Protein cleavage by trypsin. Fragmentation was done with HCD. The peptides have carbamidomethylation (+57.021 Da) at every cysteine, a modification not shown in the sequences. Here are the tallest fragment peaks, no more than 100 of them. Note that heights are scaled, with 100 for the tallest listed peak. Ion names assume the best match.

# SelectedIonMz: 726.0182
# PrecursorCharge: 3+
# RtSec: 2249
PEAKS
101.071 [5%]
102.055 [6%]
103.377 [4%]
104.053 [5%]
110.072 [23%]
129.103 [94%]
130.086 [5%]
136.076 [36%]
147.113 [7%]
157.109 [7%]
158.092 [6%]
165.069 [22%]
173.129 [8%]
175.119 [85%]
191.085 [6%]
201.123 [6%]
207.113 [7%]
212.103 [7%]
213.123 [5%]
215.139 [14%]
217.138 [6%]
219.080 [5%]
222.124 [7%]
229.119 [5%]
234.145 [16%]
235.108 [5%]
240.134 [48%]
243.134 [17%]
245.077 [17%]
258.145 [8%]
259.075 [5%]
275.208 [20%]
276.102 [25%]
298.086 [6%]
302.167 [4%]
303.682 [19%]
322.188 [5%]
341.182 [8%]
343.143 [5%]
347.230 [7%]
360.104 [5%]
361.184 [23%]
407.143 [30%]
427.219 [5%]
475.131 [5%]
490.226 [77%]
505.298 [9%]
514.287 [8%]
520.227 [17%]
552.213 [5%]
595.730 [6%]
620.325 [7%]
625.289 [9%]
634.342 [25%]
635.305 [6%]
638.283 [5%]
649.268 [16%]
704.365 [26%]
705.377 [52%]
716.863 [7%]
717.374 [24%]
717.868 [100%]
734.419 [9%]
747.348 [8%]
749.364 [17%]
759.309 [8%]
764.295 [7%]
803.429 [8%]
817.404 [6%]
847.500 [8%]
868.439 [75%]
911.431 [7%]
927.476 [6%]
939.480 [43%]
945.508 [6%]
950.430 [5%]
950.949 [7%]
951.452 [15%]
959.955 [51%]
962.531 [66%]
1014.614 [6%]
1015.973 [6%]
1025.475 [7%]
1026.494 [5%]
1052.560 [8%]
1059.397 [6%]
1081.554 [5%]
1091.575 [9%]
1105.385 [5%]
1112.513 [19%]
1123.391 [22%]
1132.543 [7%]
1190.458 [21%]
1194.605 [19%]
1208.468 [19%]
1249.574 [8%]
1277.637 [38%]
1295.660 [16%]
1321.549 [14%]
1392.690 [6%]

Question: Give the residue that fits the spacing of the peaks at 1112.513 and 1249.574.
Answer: The match is histidine (H): gap 137.061, residue mass 137.059.

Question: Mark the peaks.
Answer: 147.113 y1, 234.145 y2, 347.230 y3, 620.325 y6, 749.364 y7, 1025.475 y9, 1112.513 y10, 1249.574 y11, 625.289 y11^2, 911.431 y17^2, 959.955 y18^2, 258.145 b2, 927.476 b9, 129.103 y1-18, 130.086 y1-17, 950.949 y18-18^2, 951.452 y18-17^2, 1015.973 y19-17^2, 240.134 b2-18, 102.055 imm. E, 110.072 imm. H

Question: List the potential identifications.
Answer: KEPSLESGVHSFEEGSELSK [very strong, 99%]
Likely co-fragmented peptide: M(ox)QMLEDEDDLAYAETEKK (3+), giving 275.208 y2, 276.102 b2, 407.143 b3, 505.298 y4, 520.227 b4, 634.342 y5, 649.268 b5, 705.377 y6, 764.295 b6, 868.439 y7, 939.480 y8, 1052.560 y9, 1123.391 b9